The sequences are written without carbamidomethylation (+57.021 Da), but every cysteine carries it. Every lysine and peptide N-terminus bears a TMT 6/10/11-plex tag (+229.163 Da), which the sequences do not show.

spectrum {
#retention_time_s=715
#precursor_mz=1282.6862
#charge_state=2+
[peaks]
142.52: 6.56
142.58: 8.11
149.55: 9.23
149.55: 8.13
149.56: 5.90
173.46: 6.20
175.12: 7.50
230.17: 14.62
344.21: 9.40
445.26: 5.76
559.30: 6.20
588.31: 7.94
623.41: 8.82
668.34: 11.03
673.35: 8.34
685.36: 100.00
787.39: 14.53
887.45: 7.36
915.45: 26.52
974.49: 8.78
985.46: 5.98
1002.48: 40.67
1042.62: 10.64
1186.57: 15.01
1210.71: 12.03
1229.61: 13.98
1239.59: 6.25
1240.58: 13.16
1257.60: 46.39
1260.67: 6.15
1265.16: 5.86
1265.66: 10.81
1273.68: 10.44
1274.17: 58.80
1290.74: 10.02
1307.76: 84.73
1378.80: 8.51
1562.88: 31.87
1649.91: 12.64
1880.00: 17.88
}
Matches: {"NTNNNQSPSAPPAKPPSTQR": "very strong"}
Modifications: only the fixed ones
Matched intensity: 90%
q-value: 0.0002
Source protein: A-kinase anchor protein 4 (AKAP4, Q5JQC9)
Residues: 184-203
Taxon: Homo sapiens
Stretches of unproven order: P8-S9, P12-A13, P16-Q19
Fragment ions: y1 = 175.12 | tag ion = 230.17 | b1 = 344.21 | b2 = 445.26 | b3 = 559.30 | y5 = 588.31 | PPAK internal = 623.41 | y6-NH3 = 668.34 | b4 = 673.35 | y6 = 685.36 | b5 = 787.39 | a6 = 887.45 | b6 = 915.45 | a7 = 974.49 | b7-NH3 = 985.46 | b7 = 1002.48 | y7 = 1042.62 | b9 = 1186.57 | y9 = 1210.71 | a10 = 1229.61 | b10-H2O = 1239.59 | b10-NH3 = 1240.58 | b10 = 1257.60 | prec-H2O²⁺ = 1273.68 | prec-NH3²⁺ = 1274.17 | y10-NH3 = 1290.74 | y10 = 1307.76 | y11 = 1378.80 | y13 = 1562.88 | y14 = 1649.91 | b14 = 1880.00

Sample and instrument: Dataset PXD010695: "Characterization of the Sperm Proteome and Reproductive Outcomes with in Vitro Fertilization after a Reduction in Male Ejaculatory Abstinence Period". The biological material was derived from Homo sapiens. Conditions of this sample: material: sperm from semen; clinical group: normal. Proteins were proteolysed with trypsin. The mass spectrometer used was Orbitrap Fusion, with HCD as the fragmentation method.